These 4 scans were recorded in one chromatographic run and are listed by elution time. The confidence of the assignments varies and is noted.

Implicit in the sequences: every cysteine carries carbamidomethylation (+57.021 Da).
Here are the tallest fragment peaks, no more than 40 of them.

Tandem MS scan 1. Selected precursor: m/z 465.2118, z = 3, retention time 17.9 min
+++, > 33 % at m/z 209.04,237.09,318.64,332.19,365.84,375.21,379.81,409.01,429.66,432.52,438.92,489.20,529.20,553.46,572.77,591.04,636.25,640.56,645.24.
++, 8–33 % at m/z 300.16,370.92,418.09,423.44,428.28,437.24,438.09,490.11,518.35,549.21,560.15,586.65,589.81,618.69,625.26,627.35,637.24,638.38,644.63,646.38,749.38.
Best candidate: EQQCVIM(+15.99)AENR [90%]
Monoisotopic mass: 1392.6126 Da
Precursor mass error: +0.7 ppm
Neutral mass: 1392.614 Da
Identified fragments: y3 = 418.09, y4 = 489.20, y5 = 636.25, y5(2+) = 318.64, y6 = 749.38, y6(2+) = 375.21, b5 = 645.24, b6(2+) = 379.81, b9(2+) = 553.46, b6-H2O(2+) = 370.92, y4 iso1 = 490.11, y5 iso1 = 637.24

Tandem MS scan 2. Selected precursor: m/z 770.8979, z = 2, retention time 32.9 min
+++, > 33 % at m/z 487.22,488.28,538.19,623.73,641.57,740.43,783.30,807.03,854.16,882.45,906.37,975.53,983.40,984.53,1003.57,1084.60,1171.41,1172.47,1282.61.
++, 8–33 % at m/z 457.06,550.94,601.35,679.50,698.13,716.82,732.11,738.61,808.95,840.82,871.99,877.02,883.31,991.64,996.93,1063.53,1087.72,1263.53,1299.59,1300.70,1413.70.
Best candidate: KLQSTTVMNPYMK [99%]
Monoisotopic mass: 1539.7789 Da
Precursor mass error: +1.5 ppm
Organism: Homo sapiens
Neutral mass: 1539.781 Da
Identified fragments: y4 = 538.19, y6 = 783.30, y7 = 882.45, y8 = 983.40, y9 = 1084.60, y10 = 1171.41, y11 = 1299.59, b4 = 457.06, b9 = 1003.57, b10(2+) = 550.94, b11 = 1263.53, b7-H2O = 740.43, y8 iso1 = 984.53, y10 iso1 = 1172.47, y11 iso1 = 1300.70

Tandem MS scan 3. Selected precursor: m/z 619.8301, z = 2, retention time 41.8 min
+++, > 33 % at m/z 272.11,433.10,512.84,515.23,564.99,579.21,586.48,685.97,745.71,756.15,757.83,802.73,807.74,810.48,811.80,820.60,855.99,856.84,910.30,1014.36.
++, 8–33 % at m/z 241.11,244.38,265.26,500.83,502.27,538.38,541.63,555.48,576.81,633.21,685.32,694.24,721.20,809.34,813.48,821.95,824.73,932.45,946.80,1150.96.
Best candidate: not identified
Neutral mass: 1237.646 Da

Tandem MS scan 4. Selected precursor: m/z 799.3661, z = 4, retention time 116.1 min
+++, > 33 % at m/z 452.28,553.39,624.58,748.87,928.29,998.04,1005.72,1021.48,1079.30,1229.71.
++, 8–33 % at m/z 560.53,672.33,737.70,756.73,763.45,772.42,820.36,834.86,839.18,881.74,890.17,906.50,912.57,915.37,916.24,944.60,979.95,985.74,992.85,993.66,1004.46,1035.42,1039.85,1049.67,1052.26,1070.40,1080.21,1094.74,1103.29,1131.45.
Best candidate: GECQAEGVLFFQGDREWFWDLATGTM(+15.99)K [90%]
Monoisotopic mass: 3193.4274 Da
Precursor mass error: +2.5 ppm
Organism: Homo sapiens
Neutral mass: 3193.435 Da
Identified fragments: y4 = 452.28, y5 = 553.39, y6 = 624.58, y7 = 737.70, y15(2+) = 915.37, b9 = 944.60, b16(2+) = 912.57, b17(2+) = 1005.72, b18(2+) = 1079.30, b20(2+) = 1229.71, b15-H2O(2+) = 839.18

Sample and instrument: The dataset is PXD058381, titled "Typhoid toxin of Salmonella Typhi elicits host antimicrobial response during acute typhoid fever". The sample is from Homo sapiens. Protein digestion was performed with trypsin. Instrument and fragmentation method: LTQ Orbitrap Elite, CID. Expect fragment mass errors of up to 0.5 m/z.